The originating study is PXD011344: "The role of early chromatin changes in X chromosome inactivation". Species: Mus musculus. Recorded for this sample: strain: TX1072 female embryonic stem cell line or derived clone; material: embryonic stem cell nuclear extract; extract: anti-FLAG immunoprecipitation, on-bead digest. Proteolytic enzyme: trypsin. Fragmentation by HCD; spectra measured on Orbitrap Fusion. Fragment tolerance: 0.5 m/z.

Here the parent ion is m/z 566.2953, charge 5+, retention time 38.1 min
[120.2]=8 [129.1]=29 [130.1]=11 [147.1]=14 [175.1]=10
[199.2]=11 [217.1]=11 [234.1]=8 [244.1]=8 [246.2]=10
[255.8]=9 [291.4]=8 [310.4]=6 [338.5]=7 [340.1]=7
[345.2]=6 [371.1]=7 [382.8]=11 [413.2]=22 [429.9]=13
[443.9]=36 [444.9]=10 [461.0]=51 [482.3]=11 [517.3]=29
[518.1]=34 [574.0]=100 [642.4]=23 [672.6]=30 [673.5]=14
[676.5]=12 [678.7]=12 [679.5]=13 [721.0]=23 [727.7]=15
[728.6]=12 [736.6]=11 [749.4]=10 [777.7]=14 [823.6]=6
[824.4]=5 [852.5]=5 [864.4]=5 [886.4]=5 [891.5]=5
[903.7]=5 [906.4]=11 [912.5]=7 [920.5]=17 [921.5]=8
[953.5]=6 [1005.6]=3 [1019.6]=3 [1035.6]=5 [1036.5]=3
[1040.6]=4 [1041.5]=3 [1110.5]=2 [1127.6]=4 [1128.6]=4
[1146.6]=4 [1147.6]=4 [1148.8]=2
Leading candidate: RQQPAPAHFLPIQSESSTFDRVTSK (99%)
Modified residues: none
Calculated monoisotopic mass: 2826.4413 Da
Error: -0.4 ppm
Explained intensity: 48%
Bonds covered: 15 of 24
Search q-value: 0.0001
Species: Mus musculus
Observed mass: 2826.440 Da
Order taken from the database: R1-Q3, P6-A7, P11-I12, S14-E15, F19-T23
Peak identities:
| m/z | ion |
|---|---|
| 574.0 | b10++ |
| 443.9 | b8++ |
| 672.6 | y12++ |
| 517.3 | b9++ |
| 129.1 | a1 or y1-H2O |
| 413.2 | b3 |
| 147.1 | y1 |
| 777.7 | b14-H2O++ |
| 736.6 | y13++ |
| 482.3 | a4 |
| 217.1 | y2-NH3 |
| 749.4 | b7 |
| 255.8 | b4++ |
| 120.2 | immonium F |
| 234.1 | y2 |
| 291.4 | b5++ |
| 953.5 | y8 |
| 886.4 | b8 |
| 852.5 | y7 |
| 1040.6 | y9 |
| 1127.6 | y10 |
| 1146.6 | b10 |
| 1005.6 | a9 |
| 1041.5 | y9 isotope |